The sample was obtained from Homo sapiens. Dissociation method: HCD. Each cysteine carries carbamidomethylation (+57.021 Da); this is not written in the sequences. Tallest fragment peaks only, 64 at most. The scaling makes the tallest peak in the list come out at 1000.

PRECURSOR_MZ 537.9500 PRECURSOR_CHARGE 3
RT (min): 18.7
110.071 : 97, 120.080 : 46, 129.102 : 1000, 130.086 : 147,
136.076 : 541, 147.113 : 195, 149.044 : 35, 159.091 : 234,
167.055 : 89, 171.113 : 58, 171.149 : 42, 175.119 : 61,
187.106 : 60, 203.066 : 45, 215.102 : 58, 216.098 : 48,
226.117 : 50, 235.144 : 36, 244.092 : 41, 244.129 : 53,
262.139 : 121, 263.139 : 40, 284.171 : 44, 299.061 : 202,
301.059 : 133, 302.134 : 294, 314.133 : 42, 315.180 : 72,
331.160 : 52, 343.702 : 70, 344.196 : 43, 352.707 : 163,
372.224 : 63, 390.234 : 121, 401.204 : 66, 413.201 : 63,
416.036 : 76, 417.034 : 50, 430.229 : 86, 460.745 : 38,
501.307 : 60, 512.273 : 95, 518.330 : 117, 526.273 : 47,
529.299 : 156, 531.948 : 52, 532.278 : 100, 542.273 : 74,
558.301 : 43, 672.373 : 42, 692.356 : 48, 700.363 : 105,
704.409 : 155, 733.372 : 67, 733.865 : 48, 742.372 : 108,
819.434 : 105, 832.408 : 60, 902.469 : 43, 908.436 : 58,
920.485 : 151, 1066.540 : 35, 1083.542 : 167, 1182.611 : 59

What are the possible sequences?
KSDVVYTDWKKDK (99%)

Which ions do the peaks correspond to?
129.10 y1-H2O | 130.09 y1-NH3 | 136.08 imm. Y | 147.11 y1 | 159.09 imm. W | 187.11 y3-NH3++ | 203.07 int SD | 215.10 int DV | 235.14 int VY-CO | 244.13 y2-H2O | 262.14 y2 | 263.14 int VY | 302.13 int SDV | 314.13 b3-NH3 | 315.18 int WK | 331.16 b3 | 343.70 y5-H2O++ | 344.20 y5-NH3++ | 352.71 y5++ | 372.22 y3-H2O | 390.23 y3 | 401.20 int SDVV | 413.20 b4-NH3 | 430.23 b4 | 460.75 y7++ | 501.31 y4-NH3 | 512.27 b5-NH3 | 518.33 y4 | 529.30 b5 | 531.95 p-H2O+++ | 532.28 p-NH3+++ | 542.27 y8++ | 558.30 int DWKK | 692.36 b6 | 704.41 y5 | 733.37 b12++ | 733.87 y12-NH3++ | 742.37 y12++ | 819.43 y6 | 902.47 y7-H2O | 908.44 b8 | 920.49 y7 | 1083.54 y8 | 1182.61 y9